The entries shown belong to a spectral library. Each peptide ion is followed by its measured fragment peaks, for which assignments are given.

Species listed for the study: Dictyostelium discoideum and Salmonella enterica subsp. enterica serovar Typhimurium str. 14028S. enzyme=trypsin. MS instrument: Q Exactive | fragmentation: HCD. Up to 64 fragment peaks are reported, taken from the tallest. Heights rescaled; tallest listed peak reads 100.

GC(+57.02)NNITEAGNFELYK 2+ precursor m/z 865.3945
* [101.922,4%]
* [115.085,4%]
* [115.327,4%]
* [120.080,8%] = Imm-F
* [127.086,4%]
* [129.102,9%] = y1-H2O
* [130.086,7%] = y1-NH3
* [133.043,5%] = Imm-C(cam)
* [136.076,23%] = Imm-Y
* [139.506,4%]
* [143.118,3%]
* [147.112,21%] = y1
* [171.112,4%]
* [172.175,4%]
* [174.869,4%]
* [175.118,9%]
* [178.053,8%]
* [199.180,6%]
* [201.030,5%]
* [203.104,4%]
* [204.134,5%]
* [218.058,23%] = b2
* [226.118,6%]
* [228.134,4%] = int NI
* [229.093,16%] = int NN
* [233.131,7%]
* [243.666,4%]
* [261.125,5%]
* [262.149,4%]
* [277.151,4%] = int LY
* [306.464,4%]
* [310.174,22%] = y2
* [324.442,4%]
* [372.222,4%]
* [401.126,5%]
* [412.086,4%]
* [423.256,8%] = y3
* [429.117,21%] = b4-NH3
* [434.165,5%]
* [446.142,19%] = b4
* [486.195,4%]
* [497.179,7%]
* [514.205,18%]
* [525.175,15%]
* [531.229,14%] = a5
* [542.199,16%] = b5-NH3
* [552.297,5%] = y4
* [559.226,21%] = b5
* [588.270,6%]
* [640.856,4%]
* [645.753,5%]
* [699.381,5%] = y5
* [779.898,6%]
* [780.383,5%]
* [870.422,23%] = y7
* [941.472,40%] = y8
* [1070.514,28%] = y9
* [1071.484,6%]
* [1171.556,100%] = y10
* [1191.562,5%]
* [1284.644,14%] = y11
* [1398.664,7%] = y12
* [1399.629,5%]
* [1766.069,5%]
P(correct): 0.99

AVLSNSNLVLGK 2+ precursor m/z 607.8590
* [101.071,7%]
* [102.055,7%]
* [110.071,5%]
* [116.070,6%]
* [120.081,34%]
* [129.065,4%]
* [129.102,28%] = y1-H2O
* [130.086,13%] = y1-NH3
* [136.075,51%]
* [143.117,100%] = a2
* [144.076,4%]
* [147.112,25%] = y1
* [149.044,14%]
* [167.055,14%]
* [171.112,61%] = b2
* [173.091,4%]
* [173.128,7%] = int LS-CO
* [175.119,14%]
* [178.053,7%]
* [183.112,4%] = int LS-H2O
* [185.165,4%]
* [186.122,5%] = y2-H2O
* [187.107,4%] = y2-NH3
* [197.129,4%]
* [199.180,5%]
* [201.123,24%] = int LS
* [202.082,4%] = int SN
* [204.134,41%] = y2
* [210.025,5%]
* [216.097,4%]
* [221.084,24%]
* [225.043,39%]
* [229.117,4%]
* [239.094,48%]
* [239.172,4%]
* [243.132,5%]
* [244.165,7%]
* [249.160,6%]
* [261.155,4%]
* [284.195,12%] = b3
* [295.103,7%]
* [299.061,25%]
* [305.113,4%]
* [317.216,31%] = y3
* [323.109,4%]
* [349.129,4%]
* [362.244,4%]
* [416.283,7%] = y4
* [498.230,4%]
* [508.255,5%]
* [514.291,4%] = y10-NH3²⁺
* [565.286,3%]
* [598.278,5%]
* [637.297,4%]
* [644.292,4%]
* [649.324,4%]
* [730.438,13%] = y7
* [844.480,27%] = y8
* [914.491,5%] = y9-NH3
* [931.513,49%] = y9
* [1044.601,33%] = y10
* [1045.587,6%]
* [1231.041,4%]
* [1252.605,4%]
P(correct): 0.99

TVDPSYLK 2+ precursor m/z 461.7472
* [101.071,7%]
* [120.080,7%]
* [128.106,5%]
* [129.102,8%] = y1-H2O
* [130.086,3%] = y1-NH3
* [134.993,2%]
* [136.075,3%] = Imm-Y
* [143.117,9%]
* [147.112,5%] = y1
* [155.117,2%]
* [167.080,1%] = int PS-H2O
* [173.128,100%] = a2
* [175.118,2%]
* [183.112,1%] = b2-H2O
* [185.091,3%] = int PS
* [185.164,3%]
* [187.143,6%]
* [196.143,2%]
* [197.128,2%]
* [201.122,16%] = b2
* [204.133,1%]
* [207.112,1%]
* [213.086,1%] = int DP
* [214.154,5%]
* [215.101,2%] = int VD
* [242.149,1%]
* [242.184,1%] = y2-H2O
* [251.101,2%] = int SY
* [260.195,6%] = y2
* [282.107,5%] = int DPS-H2O
* [300.117,3%] = int DPS
* [304.175,3%] = y5²⁺
* [316.149,3%] = b3
* [319.159,1%]
* [330.143,3%] = int PSY-H2O
* [348.153,7%] = int PSY
* [359.026,3%]
* [423.258,5%] = y3
* [433.242,4%]
* [435.184,1%]
* [445.169,5%]
* [458.295,1%]
* [484.741,1%]
* [510.289,4%] = y4
* [548.269,1%]
* [576.263,3%]
* [589.331,2%] = y5-H2O
* [607.342,42%] = y5
* [680.371,2%]
* [682.340,2%]
* [704.357,2%] = y6-H2O
* [709.310,4%]
* [722.368,17%] = y6
* [753.371,1%]
* [821.437,1%] = y7
P(correct): 0.99

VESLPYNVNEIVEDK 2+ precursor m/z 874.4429
* [120.080,9%]
* [129.102,10%] = y1-H2O
* [136.075,5%] = Imm-Y
* [147.112,14%] = y1
* [159.091,12%]
* [173.128,4%]
* [175.118,4%]
* [185.091,4%]
* [187.107,11%]
* [201.122,37%] = a2
* [214.100,20%]
* [215.138,4%]
* [223.849,4%]
* [229.117,60%] = b2
* [233.127,17%] = int PY-CO
* [242.095,55%]
* [244.108,5%]
* [258.144,5%]
* [261.123,5%] = int PY
* [262.138,13%] = y2
* [298.138,74%] = b3-H2O
* [316.149,67%] = b3
* [331.138,5%]
* [355.178,31%]
* [358.158,10%]
* [373.169,5%] = y3-H2O
* [375.165,10%] = int PYN
* [376.161,14%]
* [383.226,11%]
* [388.159,16%]
* [391.179,11%] = y3
* [401.237,6%]
* [411.221,17%] = b4-H2O
* [424.197,14%]
* [433.180,5%]
* [442.209,14%]
* [474.231,11%] = int PYNV
* [481.221,42%]
* [490.248,12%] = y4
* [499.231,46%]
* [520.215,19%]
* [588.279,5%]
* [602.291,19%]
* [633.296,4%]
* [657.313,40%]
* [660.326,44%] = y11²⁺
* [685.313,24%]
* [700.290,4%]
* [716.858,4%] = y12²⁺
* [717.317,4%] = int PYNVNE
* [742.329,39%]
* [827.409,4%]
* [830.391,17%]
* [846.407,18%] = y7
* [856.371,5%]
* [857.350,5%]
* [945.478,12%] = y8
* [1059.508,17%] = y9
* [1173.525,4%]
* [1203.563,18%]
* [1222.580,13%] = y10
* [1291.602,5%]
* [1319.643,100%] = y11
* [1519.741,5%] = y13
P(correct): 0.99